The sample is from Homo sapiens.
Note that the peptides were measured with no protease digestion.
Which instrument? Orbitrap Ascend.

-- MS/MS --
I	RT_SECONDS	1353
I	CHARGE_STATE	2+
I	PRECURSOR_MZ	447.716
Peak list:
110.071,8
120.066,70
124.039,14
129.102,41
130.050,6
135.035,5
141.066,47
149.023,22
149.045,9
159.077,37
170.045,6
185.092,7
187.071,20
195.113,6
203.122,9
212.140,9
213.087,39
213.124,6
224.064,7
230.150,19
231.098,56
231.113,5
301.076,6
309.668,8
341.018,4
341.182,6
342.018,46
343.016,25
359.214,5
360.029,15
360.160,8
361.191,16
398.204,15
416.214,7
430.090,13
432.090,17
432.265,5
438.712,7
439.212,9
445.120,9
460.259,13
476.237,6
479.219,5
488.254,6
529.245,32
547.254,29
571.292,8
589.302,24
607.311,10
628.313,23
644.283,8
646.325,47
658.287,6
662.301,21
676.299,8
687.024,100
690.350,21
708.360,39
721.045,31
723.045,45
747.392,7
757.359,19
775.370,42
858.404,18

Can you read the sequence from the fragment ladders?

Precursor m/z 447.716, charge 2+, neutral mass 893.417 Da.

y series, C-terminal end first, starting from the mass of water plus a proton (19.018):
y1 120.066: +101.048 = T
y 479.219: +359.153 = an open gap
y 607.311: +128.092 = K
y 708.360: +101.049 = T
Last y ion to whole peptide (MH+): 186.06 = a gap, perhaps W, or A + D, or E + G

b ladder, read from the N-terminal end, beginning with a proton (1.007):
b 187.071: +186.064 = a gap, perhaps W, or A + D, or E + G
b 416.214: +229.143 = a gap, perhaps K + T
b 547.254: +131.040 = M
b 646.325: +99.071 = V
b 775.370: +129.045 = E
Remaining mass between the last b ion and MH+ - H2O: 101.04 = T

The steps fix (186.064 Da)TKMVET, where a mass stands for residues that they leave open.

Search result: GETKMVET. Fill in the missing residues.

186.064 Da is GE, whose residues add up to 186.064.
Peptide mass: 893.416 Da (calculated).

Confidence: 99%
Interpreted peaks:
ion	m/z
y(1)	120.066
a(2)	159.077
b(2)	187.071
int(TK-H2O)	212.140
int(TK)	230.150
y(2)-H2O	231.098
int(KMV)	359.214
int(MVE)	360.160
int(TKM)	361.191
b(4)-H2O	398.204
b(4)	416.214
parent-H2O^2	438.712
int(TKMV)	460.259
y(4)	479.219
int(KMVE)	488.254
b(5)-H2O	529.245
b(5)	547.254
y(5)-H2O	589.302
y(5)	607.311
b(6)-H2O	628.313
b(6)	646.325
y(6)-H2O	690.350
y(6)	708.360
b(7)-H2O	757.359
b(7)	775.370